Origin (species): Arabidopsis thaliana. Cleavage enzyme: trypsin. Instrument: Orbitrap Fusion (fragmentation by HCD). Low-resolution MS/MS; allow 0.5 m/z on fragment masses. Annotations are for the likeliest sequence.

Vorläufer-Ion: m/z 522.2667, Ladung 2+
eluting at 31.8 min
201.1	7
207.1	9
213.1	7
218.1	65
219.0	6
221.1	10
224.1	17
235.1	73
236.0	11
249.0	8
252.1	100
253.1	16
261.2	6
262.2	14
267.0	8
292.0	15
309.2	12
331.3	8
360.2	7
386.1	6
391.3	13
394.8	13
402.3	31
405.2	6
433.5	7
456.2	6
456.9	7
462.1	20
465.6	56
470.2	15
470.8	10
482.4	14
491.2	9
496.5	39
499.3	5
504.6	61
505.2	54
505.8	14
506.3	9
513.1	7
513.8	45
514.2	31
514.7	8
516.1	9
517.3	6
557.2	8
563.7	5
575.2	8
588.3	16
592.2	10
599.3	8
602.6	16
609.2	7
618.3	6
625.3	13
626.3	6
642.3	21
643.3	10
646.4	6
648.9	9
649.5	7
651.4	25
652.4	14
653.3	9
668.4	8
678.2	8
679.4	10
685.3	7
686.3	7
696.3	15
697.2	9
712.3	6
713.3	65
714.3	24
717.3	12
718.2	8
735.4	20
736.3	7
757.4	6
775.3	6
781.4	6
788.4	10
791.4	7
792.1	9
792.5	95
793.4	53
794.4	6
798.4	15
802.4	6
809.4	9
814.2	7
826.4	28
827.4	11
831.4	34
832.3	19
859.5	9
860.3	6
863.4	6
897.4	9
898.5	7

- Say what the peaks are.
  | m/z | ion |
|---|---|
| 201.1 | y2-NH3 |
| 218.1 | y2 |
| 224.1 | a2 |
| 235.1 | b2-NH3 |
| 252.1 | b2 |
| 292.0 | b3-NH3 |
| 309.2 | b3 |
| 331.3 | y3 |
| 402.3 | y4 |
| 456.2 | b4 |
| 465.6 | y9^2 |
| 514.2 | parent-NH3^2 |
| 588.3 | y6 |
| 642.3 | b6 |
| 643.3 | b6 13C |
| 685.3 | a7 |
| 696.3 | b7-NH3 |
| 697.2 | b7-NH3 13C |
| 713.3 | b7 |
| 714.3 | b7 13C |
| 735.4 | y7 |
| 736.3 | y7 13C |
| 792.5 | y8 |
| 793.4 | y8 13C |
| 809.4 | b8-NH3 |
| 826.4 | b8 |
| 827.4 | b8 13C |
| 897.4 | b9 |

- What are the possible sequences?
  NHGFADAIAK
Reliability: 0.99

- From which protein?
  Triose phosphate/phosphate translocator TPT, chloroplastic (TPT, Q9ZSR7), residues 307 to 316; it is shared, with other genes numbering 3.

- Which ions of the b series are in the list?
  b2, b3, b4, b6, b7, b8 and b9.

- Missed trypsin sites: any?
  Zero missed sites.